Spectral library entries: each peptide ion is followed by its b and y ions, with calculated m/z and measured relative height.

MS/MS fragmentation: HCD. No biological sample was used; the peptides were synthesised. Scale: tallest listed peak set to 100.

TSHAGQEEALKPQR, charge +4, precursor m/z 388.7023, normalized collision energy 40
175.12	38	y1
200.62	6	y3²⁺
264.67	6	y4²⁺
303.18	10	y2
321.21	3	y5²⁺
326.15	10	b3
356.73	8	y6²⁺
397.18	4	b4
400.23	100	y3
454.20	4	b5
528.33	27	y4
582.26	6	b6
641.41	16	y5
712.45	10	y6

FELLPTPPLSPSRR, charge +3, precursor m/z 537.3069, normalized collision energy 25
175.12	1	y1
277.12	21	b2
390.20	23	b3
406.74	1	y7²⁺
455.27	7	y8²⁺
503.29	4	b4
505.79	2	y9²⁺
515.30	1	y4
554.32	100	y10²⁺
600.34	1	b5
602.34	1	y5
610.86	18	y11²⁺
667.40	35	y12²⁺
701.39	1	b6
715.42	1	y6
731.92	3	y13²⁺
812.47	1	y7
909.53	1	y8
1107.63	1	y10

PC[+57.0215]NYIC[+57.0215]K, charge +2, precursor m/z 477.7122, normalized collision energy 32
147.11	27	y1
258.09	35	b2
307.14	100	y2
372.13	30	b3
420.23	24	y3
429.19	3	y6²⁺
535.20	48	b4
583.29	14	y4
648.28	10	b5
697.33	28	y5
808.31	1	b6
857.36	49	y6